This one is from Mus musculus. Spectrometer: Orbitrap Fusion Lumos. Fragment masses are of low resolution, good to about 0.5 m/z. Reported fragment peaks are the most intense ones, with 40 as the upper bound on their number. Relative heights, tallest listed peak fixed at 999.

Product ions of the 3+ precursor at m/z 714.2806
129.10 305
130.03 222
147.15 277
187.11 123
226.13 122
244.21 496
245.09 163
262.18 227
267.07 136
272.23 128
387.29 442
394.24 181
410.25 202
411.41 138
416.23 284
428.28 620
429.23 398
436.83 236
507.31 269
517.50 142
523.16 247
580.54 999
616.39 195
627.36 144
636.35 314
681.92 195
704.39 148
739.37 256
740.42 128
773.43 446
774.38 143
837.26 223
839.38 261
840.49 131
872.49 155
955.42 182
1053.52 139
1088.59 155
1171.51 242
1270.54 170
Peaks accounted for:
147.15,y_1
262.18,y_2
507.31,y_5
636.35,y_6
773.43,y_7
387.29,y_7++
872.49,y_8
436.83,y_8++
1088.59,y_10
837.26,b_7
1053.52,b_9
129.10,y_1-H2O
244.21,y_2-H2O
394.24,b_4-H3PO4
739.37,b_7-H3PO4
955.42,b_9-H3PO4
1171.51,b_11-H3PO4
1270.54,b_12-H3PO4
704.39,b_13-H3PO4++ or b_6-H2O
681.92,p-H3PO4+++
740.42,b_7-H3PO4 iso1
774.38,y_7 iso1
Proposed peptide: (-17.03)-QRGS(+79.97)ETDTDSEVHESASDK 0.85; else (-17.03)-QRGSET(+79.97)DTDSEVHESASDK 0.10
Too few site-determining ions to place the modification firmly.
Modifications: cyclisation to pyroglutamate on the N-terminus and phosphorylation on S4
Molecular formula: C80H126N25O42P
Theoretical neutral mass: 2139.8230 Da
Precursor mass error: -1.4 ppm
Explained intensity: 53%
Source protein: Protein PRRC2C (Prrc2c, Q3TLH4)
Organism: Mus musculus
Precursor neutral mass: 2139.820 Da